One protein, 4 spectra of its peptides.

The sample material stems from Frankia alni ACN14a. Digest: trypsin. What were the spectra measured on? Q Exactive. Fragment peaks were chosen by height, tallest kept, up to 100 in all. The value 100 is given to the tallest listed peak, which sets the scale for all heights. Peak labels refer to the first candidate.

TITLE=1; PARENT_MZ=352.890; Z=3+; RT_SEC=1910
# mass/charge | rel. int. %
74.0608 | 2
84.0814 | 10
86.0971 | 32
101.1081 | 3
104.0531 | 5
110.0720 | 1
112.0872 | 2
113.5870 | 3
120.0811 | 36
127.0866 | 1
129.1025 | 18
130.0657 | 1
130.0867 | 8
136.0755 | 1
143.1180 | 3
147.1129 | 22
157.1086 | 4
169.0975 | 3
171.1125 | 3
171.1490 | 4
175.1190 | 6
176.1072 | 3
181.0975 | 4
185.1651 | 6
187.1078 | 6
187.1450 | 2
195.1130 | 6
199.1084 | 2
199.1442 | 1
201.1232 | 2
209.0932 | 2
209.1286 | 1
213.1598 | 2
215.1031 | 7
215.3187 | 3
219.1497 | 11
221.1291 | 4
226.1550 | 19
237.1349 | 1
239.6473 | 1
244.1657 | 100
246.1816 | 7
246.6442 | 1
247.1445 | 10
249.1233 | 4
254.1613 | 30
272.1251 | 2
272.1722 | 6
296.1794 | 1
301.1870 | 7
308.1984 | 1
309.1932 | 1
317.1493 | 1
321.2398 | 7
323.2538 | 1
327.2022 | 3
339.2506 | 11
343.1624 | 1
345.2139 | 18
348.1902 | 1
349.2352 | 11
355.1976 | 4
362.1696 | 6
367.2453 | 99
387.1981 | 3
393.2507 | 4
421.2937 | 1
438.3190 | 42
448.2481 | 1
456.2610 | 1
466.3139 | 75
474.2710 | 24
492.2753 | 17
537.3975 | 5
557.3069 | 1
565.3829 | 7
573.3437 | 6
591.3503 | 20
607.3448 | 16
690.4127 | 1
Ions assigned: 147.1129 y1 +K, 74.0608 y1(2+), 244.1657 y2 +P, 345.2139 y3 +T, 246.6442 y4(2+) +F, 591.3503 y5 +V, 296.1794 y5(2+), 690.4127 y6 +V, 254.1613 b2 +RP, 367.2453 b3 +L, 466.3139 b4 +V, 565.3829 b5 +V, 129.1025 y1-18, 130.0867 y1-17, 226.1550 y2-18, 327.2022 y3-18, 474.2710 y4-18, 573.3437 y5-18, 393.2507 y7-18(2+), 237.1349 b2-17, 349.2352 b3-18, 175.1190 b3-18(2+), 339.2506 a3, 438.3190 a4, 171.1125 int(TP-28), 171.1490 int(VV-28), 181.0975 int(TP-18), 185.1651 int(LV-28), 199.1084 int(TP), 199.1442 int(VV), 213.1598 int(LV), 219.1497 int(VF-28), 221.1291 int(FT-28), 247.1445 int(VF), 249.1233 int(FT), 348.1902 int(VFT), 84.0814 immonium K-17, 86.0971 immonium L/I, 101.1081 immonium K, 112.0872 immonium R-17, 120.0811 immonium F
Assignment: RPLVVFTPK
Confidence in the match: confident
Close rivals: none

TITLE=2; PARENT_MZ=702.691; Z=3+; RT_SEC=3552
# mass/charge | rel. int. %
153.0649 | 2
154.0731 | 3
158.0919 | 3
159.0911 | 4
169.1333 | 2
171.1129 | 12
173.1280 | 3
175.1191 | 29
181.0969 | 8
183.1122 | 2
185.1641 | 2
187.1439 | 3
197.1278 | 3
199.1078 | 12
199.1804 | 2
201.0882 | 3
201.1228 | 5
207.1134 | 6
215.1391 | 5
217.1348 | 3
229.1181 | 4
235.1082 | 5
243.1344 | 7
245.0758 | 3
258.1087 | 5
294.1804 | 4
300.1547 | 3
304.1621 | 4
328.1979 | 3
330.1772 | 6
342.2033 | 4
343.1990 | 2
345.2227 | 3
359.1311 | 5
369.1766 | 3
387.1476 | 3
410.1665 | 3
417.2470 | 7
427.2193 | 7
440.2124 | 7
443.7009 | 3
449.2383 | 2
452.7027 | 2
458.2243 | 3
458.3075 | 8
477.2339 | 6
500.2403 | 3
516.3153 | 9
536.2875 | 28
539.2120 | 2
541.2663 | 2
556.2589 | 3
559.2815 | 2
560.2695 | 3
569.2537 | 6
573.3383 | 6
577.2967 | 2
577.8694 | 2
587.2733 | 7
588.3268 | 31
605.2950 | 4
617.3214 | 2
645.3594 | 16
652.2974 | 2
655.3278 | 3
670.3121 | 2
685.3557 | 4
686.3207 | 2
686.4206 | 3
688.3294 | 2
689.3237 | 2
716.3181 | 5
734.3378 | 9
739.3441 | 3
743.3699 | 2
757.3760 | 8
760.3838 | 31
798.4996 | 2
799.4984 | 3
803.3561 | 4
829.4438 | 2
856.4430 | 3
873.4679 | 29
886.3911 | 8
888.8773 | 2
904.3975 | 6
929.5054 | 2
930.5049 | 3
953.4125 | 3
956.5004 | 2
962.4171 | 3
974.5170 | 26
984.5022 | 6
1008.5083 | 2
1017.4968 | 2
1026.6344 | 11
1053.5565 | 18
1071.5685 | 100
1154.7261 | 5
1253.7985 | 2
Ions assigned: 175.1191 y1 +R, 304.1621 y2 +E, 417.2470 y3 +L, 516.3153 y4 +V, 645.3594 y5 +E, 760.3838 y6 +D, 873.4679 y7 +L, 974.5170 y8 +T, 1071.5685 y9 +P, 536.2875 y9(2+), 235.1082 b2 +FS, 477.2339 b4 +LE, 605.2950 b6 +GA, 734.3378 b7 +E, 158.0919 y1-17, 856.4430 y7-17, 956.5004 y8-18, 1053.5565 y9-18, 803.3561 b8-18, 904.3975 b9-18, 1017.4968 b10-18, 207.1134 a2, 449.2383 a4, 577.2967 a6, 171.1129 int(PT-28), 173.1280 int(SL-28), 181.0969 int(PT-18), 183.1122 int(SL-18), 187.1439 int(TI-28), 197.1278 int(TI-18), 199.1078 int(PT), 201.0882 int(AE), 201.1228 int(SL), 215.1391 int(TI), 229.1181 int(LD), 243.1344 int(LE), 245.0758 int(DE), 258.1087 int(EGA), 300.1547 int(LEG), 342.2033 int(EVL), 427.2193 int(PTLD), 556.2589 int(PTLDE), 655.3278 int(PTLDEV)
Assignment: FSLEGAESTIPTLDEVLER
Confidence in the match: confident
Close rivals: none

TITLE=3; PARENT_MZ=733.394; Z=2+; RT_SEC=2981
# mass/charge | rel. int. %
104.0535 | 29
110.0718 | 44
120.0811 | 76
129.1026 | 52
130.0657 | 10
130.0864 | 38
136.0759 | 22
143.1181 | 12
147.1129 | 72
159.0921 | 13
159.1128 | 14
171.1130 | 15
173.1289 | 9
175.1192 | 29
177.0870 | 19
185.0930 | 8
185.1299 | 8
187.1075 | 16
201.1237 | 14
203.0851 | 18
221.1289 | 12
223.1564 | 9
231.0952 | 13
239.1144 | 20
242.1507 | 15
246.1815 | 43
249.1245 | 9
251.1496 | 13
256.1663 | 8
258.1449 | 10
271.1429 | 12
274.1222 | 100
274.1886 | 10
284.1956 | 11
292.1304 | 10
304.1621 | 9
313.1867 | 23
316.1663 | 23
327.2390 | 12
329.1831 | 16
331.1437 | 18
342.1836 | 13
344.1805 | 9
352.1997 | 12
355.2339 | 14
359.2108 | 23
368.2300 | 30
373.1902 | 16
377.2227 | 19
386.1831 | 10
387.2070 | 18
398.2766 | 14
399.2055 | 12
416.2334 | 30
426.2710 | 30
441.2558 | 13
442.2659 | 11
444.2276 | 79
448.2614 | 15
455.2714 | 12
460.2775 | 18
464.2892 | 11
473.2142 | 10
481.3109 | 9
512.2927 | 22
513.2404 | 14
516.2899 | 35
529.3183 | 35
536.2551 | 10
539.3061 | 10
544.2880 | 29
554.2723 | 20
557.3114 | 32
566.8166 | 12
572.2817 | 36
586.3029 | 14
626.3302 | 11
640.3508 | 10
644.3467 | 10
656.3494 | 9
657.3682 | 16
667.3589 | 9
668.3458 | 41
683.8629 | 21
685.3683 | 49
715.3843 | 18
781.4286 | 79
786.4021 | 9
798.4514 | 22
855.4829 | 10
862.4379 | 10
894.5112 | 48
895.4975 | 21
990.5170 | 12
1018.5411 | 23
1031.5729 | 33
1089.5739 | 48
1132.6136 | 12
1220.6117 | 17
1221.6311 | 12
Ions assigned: 147.1129 y1 +K, 246.1815 y2 +V, 377.2227 y3 +M, 448.2614 y4 +A, 668.3458 y6 +GY, 781.4286 y7 +I, 894.5112 y8 +I, 1031.5729 y9 +H, 516.2899 y9(2+), 1132.6136 y10 +T, 566.8166 y10(2+), 640.3508 y11(2+) +F, 683.8629 y12(2+) +S, 187.1075 b2 +VS, 572.2817 b5 +FTH, 685.3683 b6 +I, 798.4514 b7 +I, 855.4829 b8 +G, 1018.5411 b9 +Y, 1089.5739 b10 +A, 1220.6117 b11 +M, 129.1026 y1-18, 130.0864 y1-17, 359.2108 y3-18, 316.1663 b3-18, 554.2723 b5-18, 667.3589 b6-18, 159.1128 a2, 544.2880 a5, 657.3682 a6, 143.1181 int(IG-28), 171.1130 int(IG), 203.0851 int(AM), 221.1289 int(FT-28), 223.1564 int(HI-28), 239.1144 int(TH), 249.1245 int(FT), 251.1496 int(HI), 284.1956 int(IIG), 292.1304 int(GYA), 352.1997 int(THI), 386.1831 int(FTH), 473.2142 int(SFTH), 104.0535 immonium M, 110.0718 immonium H, 120.0811 immonium F, 136.0759 immonium Y
Assignment: VSFTHIIGYAMVK
Confidence in the match: confident
Close rivals: none

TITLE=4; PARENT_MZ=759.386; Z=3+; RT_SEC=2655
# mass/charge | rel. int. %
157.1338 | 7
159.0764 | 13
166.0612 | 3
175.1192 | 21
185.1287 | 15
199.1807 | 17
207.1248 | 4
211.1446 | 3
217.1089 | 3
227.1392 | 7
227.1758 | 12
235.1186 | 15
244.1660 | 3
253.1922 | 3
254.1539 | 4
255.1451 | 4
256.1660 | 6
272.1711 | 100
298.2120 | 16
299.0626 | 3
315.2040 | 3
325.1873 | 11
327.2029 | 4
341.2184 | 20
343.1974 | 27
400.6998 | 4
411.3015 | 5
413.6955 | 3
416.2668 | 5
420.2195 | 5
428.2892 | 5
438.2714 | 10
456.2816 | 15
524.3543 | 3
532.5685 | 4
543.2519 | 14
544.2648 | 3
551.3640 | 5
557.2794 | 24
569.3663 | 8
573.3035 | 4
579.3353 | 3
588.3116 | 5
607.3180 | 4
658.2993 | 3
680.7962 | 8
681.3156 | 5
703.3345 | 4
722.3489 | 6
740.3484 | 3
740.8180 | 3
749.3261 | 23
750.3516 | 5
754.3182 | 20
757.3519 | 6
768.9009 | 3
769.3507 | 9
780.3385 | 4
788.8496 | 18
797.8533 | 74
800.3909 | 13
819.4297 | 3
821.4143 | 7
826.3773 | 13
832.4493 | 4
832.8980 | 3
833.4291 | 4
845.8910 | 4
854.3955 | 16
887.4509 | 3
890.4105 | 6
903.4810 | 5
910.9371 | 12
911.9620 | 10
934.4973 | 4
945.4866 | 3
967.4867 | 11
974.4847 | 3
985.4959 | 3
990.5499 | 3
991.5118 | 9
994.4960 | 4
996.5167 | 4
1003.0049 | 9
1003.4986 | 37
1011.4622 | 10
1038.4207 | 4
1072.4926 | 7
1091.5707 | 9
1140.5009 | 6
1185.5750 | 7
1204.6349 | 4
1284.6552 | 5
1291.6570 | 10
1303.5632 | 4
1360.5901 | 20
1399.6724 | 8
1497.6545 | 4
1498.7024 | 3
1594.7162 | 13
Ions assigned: 175.1192 y1 +R, 420.2195 y4 +SSA, 557.2794 y5 +H, 769.3507 y7 +PD, 826.3773 y8 +G, 413.6955 y8(2+), 1011.4622 y10 +GQ, 1140.5009 y11 +E, 1303.5632 y12 +Y, 1360.5901 y13 +G, 680.7962 y13(2+), 1497.6545 y14 +H, 749.3261 y14(2+), 1594.7162 y15 +P, 797.8533 y15(2+), 854.3955 y16(2+) +L, 910.9371 y17(2+) +L, 967.4867 y18(2+) +L, 1003.0049 y19(2+) +A, 159.0764 b2 +SA, 343.1974 b4 +LA, 456.2816 b5 +L, 569.3663 b6 +L, 740.8180 y14-17(2+), 788.8496 y15-18(2+), 845.8910 y16-17(2+), 994.4960 y19-17(2+), 254.1539 b3-18, 325.1873 b4-18, 438.2714 b5-18, 244.1660 a3, 315.2040 a4, 428.2892 a5, 199.1807 int(LL-28), 207.1248 int(PH-28), 211.1446 int(LP), 227.1758 int(LL), 235.1186 int(PH), 298.2120 int(LAL)
Assignment: SALALLLPHGYEGQGPDHSSAR
Confidence in the match: confident
Close rivals: none
Probable co-eluting peptide: AIAAVTSAVATGDLTR/2 at m/z 758.92, with 185.1287 b2, 256.1660 b3, 327.2029 b4, 832.4493 y8, 1091.5707 y11

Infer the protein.
2-oxoglutarate dehydrogenase, E1 component (SucA) (sucA, Q0RD67).

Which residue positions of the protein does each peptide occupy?
VSFTHIIGYAMVK (218-230), FSLEGAESTIPTLDEVLER (569-587), SALALLLPHGYEGQGPDHSSAR (1067-1088), RPLVVFTPK (1126-1134).

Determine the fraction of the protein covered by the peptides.
63 of 1288 amino acid residues (5%).